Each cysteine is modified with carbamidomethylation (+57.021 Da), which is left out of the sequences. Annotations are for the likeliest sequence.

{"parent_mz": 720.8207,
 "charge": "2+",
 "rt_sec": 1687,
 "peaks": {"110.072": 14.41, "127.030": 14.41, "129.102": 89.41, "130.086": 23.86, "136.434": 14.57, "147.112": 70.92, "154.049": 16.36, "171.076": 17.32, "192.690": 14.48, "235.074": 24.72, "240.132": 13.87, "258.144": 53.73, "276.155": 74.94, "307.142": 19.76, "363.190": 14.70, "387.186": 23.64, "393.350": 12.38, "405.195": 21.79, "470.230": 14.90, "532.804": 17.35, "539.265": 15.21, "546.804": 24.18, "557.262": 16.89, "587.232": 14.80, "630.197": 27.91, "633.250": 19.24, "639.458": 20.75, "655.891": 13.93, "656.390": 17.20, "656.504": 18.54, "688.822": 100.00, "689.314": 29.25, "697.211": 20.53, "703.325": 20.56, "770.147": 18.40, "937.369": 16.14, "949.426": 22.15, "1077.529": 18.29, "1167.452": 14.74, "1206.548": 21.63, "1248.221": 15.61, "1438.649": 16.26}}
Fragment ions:
* 147.112 = y1 +K
* 276.155 = y2 +E
* 405.195 = y3 +E
* 949.426 = y8
* 1077.529 = y9 +K
* 539.265 = y9++
* 235.074 = b2 +SM[Oxidation]
* 937.369 = b8
* 129.102 = y1-H2O
* 130.086 = y1-NH3
* 258.144 = y2-H2O
* 387.186 = y3-H2O
* 689.314 = y6-NH3
* 171.076 = b2-CH4SO
* 688.822 = parent-CH4SO++
Proposed sequence: SM[Oxidation]EKENMAVEEK
Confidence: 99%
Chemical formula: C57H97N15O24S2
Calculated monoisotopic mass: 1439.6272 Da
Backbone bonds with an ion: 7 of 11
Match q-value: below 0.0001
Protein: Coiled-coil domain-containing protein 9 (Ccdc9, Q8VC31)
Residues: 60-71
Species: Mus musculus
Residues whose order the peaks leave open: S1-M2, E5-A8

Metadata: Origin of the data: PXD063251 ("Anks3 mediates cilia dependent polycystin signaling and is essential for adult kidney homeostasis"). Sampled organism(s): Mus musculus. Enzyme: trypsin. Data acquired on Q Exactive Plus.